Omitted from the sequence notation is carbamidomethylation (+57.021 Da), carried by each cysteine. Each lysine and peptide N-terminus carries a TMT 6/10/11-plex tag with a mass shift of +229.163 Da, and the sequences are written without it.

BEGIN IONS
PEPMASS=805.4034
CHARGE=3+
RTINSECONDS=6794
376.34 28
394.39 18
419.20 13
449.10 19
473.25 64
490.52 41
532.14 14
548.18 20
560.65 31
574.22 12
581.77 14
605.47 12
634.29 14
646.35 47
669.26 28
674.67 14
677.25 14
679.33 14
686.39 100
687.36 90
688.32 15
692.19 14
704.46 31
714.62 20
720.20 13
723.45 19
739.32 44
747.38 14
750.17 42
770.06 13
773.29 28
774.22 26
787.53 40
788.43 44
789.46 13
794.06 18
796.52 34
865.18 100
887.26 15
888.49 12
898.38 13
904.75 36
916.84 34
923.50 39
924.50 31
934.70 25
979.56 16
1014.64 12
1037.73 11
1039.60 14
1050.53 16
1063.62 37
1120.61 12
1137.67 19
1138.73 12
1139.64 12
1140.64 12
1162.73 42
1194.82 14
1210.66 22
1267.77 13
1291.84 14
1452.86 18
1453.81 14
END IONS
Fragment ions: 865.18 (b14++), 686.39 (y4), 750.17 (b12++), 490.52 (y2), 787.53 (y5), 904.75 (b15-H2O++), 916.84 (y6), 376.34 (y1), 1210.66 (b9), 714.62 (b11++), 394.39 (y5++), 979.56 (b7), 634.29 (b10++), 1267.77 (b10)
Best match: MLEFSAACAGCAETPVNK [99%]
PTMs: only the fixed ones
Formula: C97[13C]8H170N24[15N]2O32S3
Monoisotopic mass: 2413.1846 Da
Share of listed intensity explained: 32%
Cleavages seen: 9 of 17
Protein's organism: Paratrimastix pyriformis
Specificity: one end was not made by the enzyme
Residues the ladder does not order: M1-A7, C8-A9, P15-V16

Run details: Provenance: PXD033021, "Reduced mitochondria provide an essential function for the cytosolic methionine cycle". The sample material stems from Paratrimastix pyriformis. Conditions of this sample: material: cells; tmt channels: differential centrifugation subcellular fractions (LOPIT). The digestion used trypsin. Which instrument and fragmentation? Orbitrap Fusion and CID. Fragment masses are of low resolution, good to about 0.5 m/z.